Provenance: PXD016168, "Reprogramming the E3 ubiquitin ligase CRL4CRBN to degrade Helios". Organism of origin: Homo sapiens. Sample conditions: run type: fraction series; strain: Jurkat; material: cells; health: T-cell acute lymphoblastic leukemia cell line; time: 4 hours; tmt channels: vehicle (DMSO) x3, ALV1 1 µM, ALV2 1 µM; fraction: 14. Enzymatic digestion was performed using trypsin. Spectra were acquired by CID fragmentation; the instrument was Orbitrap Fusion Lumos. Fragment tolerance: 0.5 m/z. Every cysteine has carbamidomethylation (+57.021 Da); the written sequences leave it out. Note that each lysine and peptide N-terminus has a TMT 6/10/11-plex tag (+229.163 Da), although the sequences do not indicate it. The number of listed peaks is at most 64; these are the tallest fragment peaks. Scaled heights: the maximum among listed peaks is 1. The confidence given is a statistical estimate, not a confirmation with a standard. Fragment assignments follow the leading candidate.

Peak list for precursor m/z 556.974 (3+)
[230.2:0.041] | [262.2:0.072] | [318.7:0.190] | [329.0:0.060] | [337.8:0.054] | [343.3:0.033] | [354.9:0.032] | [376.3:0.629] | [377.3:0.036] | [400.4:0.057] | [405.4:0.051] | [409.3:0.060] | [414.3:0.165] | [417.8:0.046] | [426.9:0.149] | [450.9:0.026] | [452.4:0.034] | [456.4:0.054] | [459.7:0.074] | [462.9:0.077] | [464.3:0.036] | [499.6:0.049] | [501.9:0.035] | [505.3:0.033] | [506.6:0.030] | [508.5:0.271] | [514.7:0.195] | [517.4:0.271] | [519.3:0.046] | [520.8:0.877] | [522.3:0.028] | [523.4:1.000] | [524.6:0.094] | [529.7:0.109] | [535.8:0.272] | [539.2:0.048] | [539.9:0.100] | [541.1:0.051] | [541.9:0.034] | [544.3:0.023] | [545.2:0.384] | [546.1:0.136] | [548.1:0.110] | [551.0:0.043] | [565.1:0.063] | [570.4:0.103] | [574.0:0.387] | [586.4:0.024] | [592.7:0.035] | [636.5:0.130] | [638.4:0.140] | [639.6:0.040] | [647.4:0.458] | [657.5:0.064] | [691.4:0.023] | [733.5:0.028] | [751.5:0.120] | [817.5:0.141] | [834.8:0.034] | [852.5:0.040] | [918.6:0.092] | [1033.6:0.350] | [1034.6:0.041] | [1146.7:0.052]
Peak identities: y2^2 262.2; y3^2 318.7; b1 343.3; y1 376.3; y1+i 377.3; b5-18^2 400.4; b5^2 409.3; y5^2 426.9; b6-18^2 450.9; b2 456.4; y2-18 505.3; b7-18^2 508.5; b7^2 517.4; y2 523.4; b3 570.4; b8^2 574.0; y3 636.5; b9-18^2 638.4; b9^2 647.4; b4 657.5; y4-18 733.5; y4 751.5; b5 817.5; y5 852.5; b6 918.6; b7 1033.6; b7+i 1034.6; b8 1146.7
Rank 1: ILNSCTDLM[+15.9949]K
P(correct): 0.99
Modified residues: oxidation on M9; Formula: C65[13C]8H127N15[15N]2O22S2; Calculated mass: 1667.8992 Da; Backbone bonds with an ion: 9 of 9; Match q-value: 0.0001; Protein match: Huntingtin-interacting protein 1-related protein (HIP1R, O75146); Residues: 823-832; Protein's organism: Homo sapiens; Precursor neutral mass: 1667.900 Da; Order taken from the database: none